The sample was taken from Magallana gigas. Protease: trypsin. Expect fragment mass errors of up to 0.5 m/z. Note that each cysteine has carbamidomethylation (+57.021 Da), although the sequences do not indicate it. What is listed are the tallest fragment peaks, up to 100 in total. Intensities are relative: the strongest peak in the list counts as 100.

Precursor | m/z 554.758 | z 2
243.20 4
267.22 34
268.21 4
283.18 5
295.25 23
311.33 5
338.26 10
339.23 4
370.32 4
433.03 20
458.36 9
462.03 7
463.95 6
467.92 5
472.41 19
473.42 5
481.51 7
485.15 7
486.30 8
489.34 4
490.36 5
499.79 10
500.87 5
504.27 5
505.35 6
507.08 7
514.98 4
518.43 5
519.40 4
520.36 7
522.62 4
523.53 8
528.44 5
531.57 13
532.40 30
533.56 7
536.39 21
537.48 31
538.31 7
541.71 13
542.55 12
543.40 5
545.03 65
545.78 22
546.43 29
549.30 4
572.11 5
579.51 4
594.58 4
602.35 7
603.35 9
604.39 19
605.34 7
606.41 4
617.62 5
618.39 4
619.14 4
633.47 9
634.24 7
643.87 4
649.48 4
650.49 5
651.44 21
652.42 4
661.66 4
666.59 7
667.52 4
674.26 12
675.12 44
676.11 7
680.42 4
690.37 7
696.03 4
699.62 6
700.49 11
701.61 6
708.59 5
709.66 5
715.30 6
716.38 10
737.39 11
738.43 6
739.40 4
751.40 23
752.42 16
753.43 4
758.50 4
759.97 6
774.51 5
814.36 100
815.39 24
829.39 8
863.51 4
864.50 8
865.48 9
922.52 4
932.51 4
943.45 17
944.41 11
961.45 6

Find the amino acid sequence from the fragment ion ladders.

Precursor record: m/z 554.758 | charge 2+ | neutral mass 1107.501 Da.

The y-ion series, read from the C-terminus, with a start of 19.018 (water plus a proton):
y? 537.48: +518.46 = a gap, not read here
y? 651.44: +113.96 = N
y? 814.36: +162.92 = Y
y? 961.45: +147.09 = F
Subtracting the last y ion from MH+: 147.06 = F

b ladder, read from the N-terminal end, beginning with a proton (1.007):
b2 295.25: +294.24 = possibly F + F, or F + M(+15.99), or M + Y, or M(+15.99) + M(+15.99)
b3 458.36: +163.11 = Y
b5 700.49: +242.13 = possibly E + L/I, or K/Q + N
b6 829.39: +128.90 = E
b7 943.45: +114.06 = N
Step from the final b ion to the whole peptide (MH+ - H2O): 147.05 = F

Joining the ladders at b 700.49 and y 537.48: 128.45 = K/Q

The match is FFYNKENF (calculated mass 1107.503 Da). Telling K from Q takes more than these masses.

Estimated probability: 0.99
Explained peaks: y(4)+ 537.48, y(5)+ 651.44, y(6)+ 814.36, y(7)+ 961.45, b(2)+ 295.25, b(3)+ 458.36, b(5)+ 700.49, b(6)+ 829.39, b(7)+ 943.45, y(5)-H2O+ 633.47, a(2)+ 267.22, b(7)++ or y(7)-H2O++ 472.41, y(4)+ 13C 538.31, y(5)+ 13C 652.42, b(5)+ 13C 701.61, y(6)+ 13C 815.39, b(7)+ 13C 944.41